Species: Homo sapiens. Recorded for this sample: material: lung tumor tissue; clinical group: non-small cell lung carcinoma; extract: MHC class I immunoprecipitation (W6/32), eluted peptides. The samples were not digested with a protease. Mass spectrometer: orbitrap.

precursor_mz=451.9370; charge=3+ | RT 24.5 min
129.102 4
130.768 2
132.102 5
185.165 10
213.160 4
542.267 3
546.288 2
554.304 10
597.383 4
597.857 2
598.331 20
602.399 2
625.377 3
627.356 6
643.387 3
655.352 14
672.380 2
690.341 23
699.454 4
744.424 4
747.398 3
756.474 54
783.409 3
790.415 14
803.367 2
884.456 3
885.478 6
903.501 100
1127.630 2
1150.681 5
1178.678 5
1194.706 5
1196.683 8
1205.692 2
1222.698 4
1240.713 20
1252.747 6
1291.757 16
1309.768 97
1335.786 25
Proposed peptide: TPRKDGPKRSVL [fairly high, 90%]
PTMs: none | Formula: C58H104N20O17 | Calculated mass: 1352.7888 Da | Mass error: +0.2 ppm | Intensity explained: 26% | Bonds covered: 5 of 11 | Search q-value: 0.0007 | Source protein: PHD finger protein 10 (PHF10, Q8WUB8) | Location: 352-363 | Precursor neutral mass: 1352.789 Da | Order not shown by the fragments: P2-D5, K8-V11
Marked peaks:
| m/z | ion |
|---|---|
| 132.102 | y1+ |
| 213.160 | y2-H2O+ |
| 554.304 | int. PRKDG |
| 598.331 | b5+ |
| 602.399 | y5+ |
| 627.356 | a6+ |
| 655.352 | b6+ |
| 699.454 | y6+ |
| 756.474 | y7+ |
| 1194.706 | a11+ |
| 1222.698 | b11+ |
| 1252.747 | y11+ |